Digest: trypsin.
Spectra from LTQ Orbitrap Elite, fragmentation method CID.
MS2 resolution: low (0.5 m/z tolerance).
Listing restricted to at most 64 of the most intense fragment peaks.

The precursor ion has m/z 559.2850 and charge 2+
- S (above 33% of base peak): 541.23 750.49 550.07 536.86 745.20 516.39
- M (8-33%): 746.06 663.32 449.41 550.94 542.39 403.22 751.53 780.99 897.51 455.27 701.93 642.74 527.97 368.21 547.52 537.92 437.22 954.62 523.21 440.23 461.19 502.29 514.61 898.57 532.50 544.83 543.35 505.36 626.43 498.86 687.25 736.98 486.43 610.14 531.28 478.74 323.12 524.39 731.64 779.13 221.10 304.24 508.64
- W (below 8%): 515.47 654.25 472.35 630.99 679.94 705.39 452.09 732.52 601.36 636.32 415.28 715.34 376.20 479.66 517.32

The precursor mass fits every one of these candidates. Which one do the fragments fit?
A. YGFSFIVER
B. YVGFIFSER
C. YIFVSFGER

A, sequence YGFSFIVER. Series b and y, matched ions: 13 for A, 3 for B and 5 for C.

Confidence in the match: secure
Ion assignments: 304.24 [y2], 403.22 [y3], 516.39 [y4], 663.32 [y5], 750.49 [y6], 897.51 [y7], 449.41 [y7++], 954.62 [y8], 221.10 [b2], 368.21 [b3], 455.27 [b4], 715.34 [b6], 437.22 [b4-H2O], 550.07 [precursor-H2O++], 517.32 [y4 isotope], 751.53 [y6 isotope], 898.57 [y7 isotope]